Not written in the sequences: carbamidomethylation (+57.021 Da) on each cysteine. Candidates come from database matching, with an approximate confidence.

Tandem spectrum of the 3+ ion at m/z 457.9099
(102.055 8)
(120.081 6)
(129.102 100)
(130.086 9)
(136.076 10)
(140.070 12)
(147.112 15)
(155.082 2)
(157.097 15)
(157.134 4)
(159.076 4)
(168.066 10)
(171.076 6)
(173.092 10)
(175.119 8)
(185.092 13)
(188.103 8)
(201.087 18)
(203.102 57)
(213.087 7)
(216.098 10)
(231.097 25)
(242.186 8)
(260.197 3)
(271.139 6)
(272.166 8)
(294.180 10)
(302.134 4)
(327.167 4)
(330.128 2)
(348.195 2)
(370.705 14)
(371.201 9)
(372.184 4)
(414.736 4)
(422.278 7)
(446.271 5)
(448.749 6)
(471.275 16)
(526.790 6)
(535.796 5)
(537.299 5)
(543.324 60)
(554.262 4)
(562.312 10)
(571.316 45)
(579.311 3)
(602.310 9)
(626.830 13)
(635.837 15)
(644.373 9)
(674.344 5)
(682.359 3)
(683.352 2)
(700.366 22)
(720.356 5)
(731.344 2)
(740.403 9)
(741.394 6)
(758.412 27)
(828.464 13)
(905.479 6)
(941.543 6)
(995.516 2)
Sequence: TEAELKYDKFK
Confidence in the match: 99%
Next best: -
Elemental formula: C63H98N14O20
Calculated monoisotopic mass: 1370.7082 Da
Precursor mass error: -0.2 ppm
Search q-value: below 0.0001
Source protein: Apolipophorins (100120378, A0A7M7G5E8)
Residues: 1287-1297
Order taken from the database: none
Assigned peaks:
mz,ion
102.055,immonium E
120.081,immonium F
129.102,y1-H2O
130.086,y1-NH3
136.076,immonium Y
147.112,y1
173.092,internal EA-CO
201.087,internal EA
203.102,a2
213.087,b2-H2O
231.097,b2
242.186,internal LK
294.180,y2
302.134,b3
330.128,internal EAE
414.736,y6²⁺
422.278,y3
471.275,y7²⁺
526.790,y8-H2O²⁺
535.796,y8²⁺
537.299,y4
554.262,internal YDKF
562.312,y9-H2O²⁺
571.316,y9²⁺
626.830,y10-H2O²⁺
635.837,y10²⁺
682.359,y5-H2O
700.366,y5
828.464,y6
941.543,y7

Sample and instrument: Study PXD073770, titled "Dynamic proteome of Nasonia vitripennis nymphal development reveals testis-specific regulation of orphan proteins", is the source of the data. The analysed material came from Nasonia vitripennis. The proteins had been digested by trypsin. The measurements were made on Q Exactive HF.